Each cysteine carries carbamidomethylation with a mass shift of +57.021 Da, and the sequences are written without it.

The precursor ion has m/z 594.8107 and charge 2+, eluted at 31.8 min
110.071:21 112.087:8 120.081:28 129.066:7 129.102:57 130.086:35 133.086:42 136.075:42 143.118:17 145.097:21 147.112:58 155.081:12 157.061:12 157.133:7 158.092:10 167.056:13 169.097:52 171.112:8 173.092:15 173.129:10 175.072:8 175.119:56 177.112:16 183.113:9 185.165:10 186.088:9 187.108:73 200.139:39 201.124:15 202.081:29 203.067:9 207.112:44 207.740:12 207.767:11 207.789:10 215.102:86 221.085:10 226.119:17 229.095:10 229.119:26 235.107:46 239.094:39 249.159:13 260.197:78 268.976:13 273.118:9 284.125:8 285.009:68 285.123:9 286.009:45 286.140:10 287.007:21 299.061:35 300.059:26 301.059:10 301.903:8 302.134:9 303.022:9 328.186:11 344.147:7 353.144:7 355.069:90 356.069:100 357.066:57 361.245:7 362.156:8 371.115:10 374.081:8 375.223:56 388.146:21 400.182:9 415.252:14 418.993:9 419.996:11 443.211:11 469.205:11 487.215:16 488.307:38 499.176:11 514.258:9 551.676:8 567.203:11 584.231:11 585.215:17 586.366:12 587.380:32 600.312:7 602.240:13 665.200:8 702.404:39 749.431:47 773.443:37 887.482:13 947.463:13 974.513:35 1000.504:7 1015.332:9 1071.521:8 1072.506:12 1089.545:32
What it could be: {"VDSNADVIDLK": "almost certain"}
Modified residues: none
Share of listed intensity explained: 36%
Bonds covered: 10 of 10
Observed mass: 1187.607 Da
Order not fixed by the main ion series: none
Explained peaks:
y1 147.112
y2 260.197
y3 375.223
y4 488.307
y5 587.380
y6 702.404
y7 773.443
y8 887.482
y9 974.513
y10 1089.545
b2 215.102
b3 302.134
b5 487.215
b6 602.240
y1-H2O 129.102
y1-NH3 130.086
y10-H2O 1071.521
y10-NH3 1072.506
b3-H2O 284.125
b5-H2O 469.205
b6-H2O 584.231
b6-NH3 585.215
a2 187.108
internal SNA 273.118
internal ADV 286.140
internal DVI 328.186
internal DSNA 388.146
internal NADV 400.182
internal DVID 443.211

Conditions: Digestion of the proteins employed trypsin. These are HCD spectra acquired on Q Exactive.